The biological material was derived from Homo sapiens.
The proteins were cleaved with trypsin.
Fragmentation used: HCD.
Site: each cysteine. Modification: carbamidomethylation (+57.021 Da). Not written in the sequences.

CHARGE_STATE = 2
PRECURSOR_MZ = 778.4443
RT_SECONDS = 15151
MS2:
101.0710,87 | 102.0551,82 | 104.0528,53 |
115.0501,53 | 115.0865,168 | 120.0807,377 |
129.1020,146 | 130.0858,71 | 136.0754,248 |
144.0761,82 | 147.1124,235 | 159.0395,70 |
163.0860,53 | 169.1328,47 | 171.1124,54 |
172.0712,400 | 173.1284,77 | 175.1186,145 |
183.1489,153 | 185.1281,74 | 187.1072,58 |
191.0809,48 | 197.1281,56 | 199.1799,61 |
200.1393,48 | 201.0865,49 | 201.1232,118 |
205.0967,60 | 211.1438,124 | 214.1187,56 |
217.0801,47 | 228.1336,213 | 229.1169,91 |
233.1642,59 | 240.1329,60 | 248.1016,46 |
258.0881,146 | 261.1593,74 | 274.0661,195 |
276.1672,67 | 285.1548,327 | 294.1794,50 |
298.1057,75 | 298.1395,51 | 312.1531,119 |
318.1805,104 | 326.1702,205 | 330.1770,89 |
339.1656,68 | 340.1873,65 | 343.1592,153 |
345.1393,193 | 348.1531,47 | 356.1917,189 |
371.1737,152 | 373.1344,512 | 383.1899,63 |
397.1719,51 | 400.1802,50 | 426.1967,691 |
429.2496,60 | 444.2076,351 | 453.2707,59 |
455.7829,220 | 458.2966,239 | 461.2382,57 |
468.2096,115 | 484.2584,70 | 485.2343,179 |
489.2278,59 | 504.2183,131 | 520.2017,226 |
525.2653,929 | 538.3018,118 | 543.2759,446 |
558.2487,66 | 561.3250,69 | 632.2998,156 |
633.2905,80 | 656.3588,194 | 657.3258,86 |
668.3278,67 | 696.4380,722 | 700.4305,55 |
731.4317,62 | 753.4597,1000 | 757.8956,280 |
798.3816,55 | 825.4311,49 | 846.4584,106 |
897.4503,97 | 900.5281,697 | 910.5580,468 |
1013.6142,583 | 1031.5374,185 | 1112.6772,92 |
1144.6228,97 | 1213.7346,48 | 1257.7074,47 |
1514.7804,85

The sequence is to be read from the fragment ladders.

For the precursor at m/z 778.4443 in charge state 2+, the neutral mass is 1554.874 Da.

We read the y series from the C-terminus, starting from water plus a proton (19.018):
y1 175.1186: +156.1008 = R
y2 276.1672: +101.0486 = T
y? 696.4380: +420.2708 = a gap that this step does not resolve
y? 753.4597: +57.0217 = G
y? 900.5281: +147.0684 = F
y? 1013.6142: +113.0861 = L/I
y? 1112.6772: +99.0630 = V
y? 1213.7346: +101.0574 = T
Delta (MH+ - last y): 342.15 = a gap that this step does not resolve

The b ions, taken from the N-terminus, build up from a proton (1.007):
b? 115.0501: +114.0428 = perhaps N, or G + G
b? 228.1336: +113.0835 = L/I
b? 343.1592: +115.0256 = D
b? 444.2076: +101.0484 = T
b? 543.2759: +99.0683 = V
b? 656.3588: +113.0829 = L/I

Combined: [gap 114.0428]LDTVLFG[gap 420.2708]TR. These steps give only the mass of each gap. Mass does not tell L from I, so L stands for either.

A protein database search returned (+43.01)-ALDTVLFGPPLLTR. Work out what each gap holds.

(+43.01)-A accounts for the 114.0428 gap (calc. 114.043).
PPLL accounts for the 420.2708 gap (calc. 420.274).
Peptide mass: 1554.877 Da (calculated).

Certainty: very high, 99%
Marked peaks: y1 = 175.12, y2 = 276.17, y6 = 696.44, y7 = 753.46, y8 = 900.53, y9 = 1013.61, y10 = 1112.68, y11 = 1213.73, b1 = 115.05, b2 = 228.13, b3 = 343.16, b4 = 444.21, b5 = 543.28, b6 = 656.36, b4-H2O = 426.20, b5-H2O = 525.27, a2 = 200.14, int. TV-CO = 173.13, int. PL-CO = 183.15, int. TV = 201.12, int. FG = 205.10, int. PL = 211.14, int. DT = 217.08, int. LD = 229.12, int. LF-CO = 233.16, int. LF = 261.16, int. LFG = 318.18, imm. F = 120.08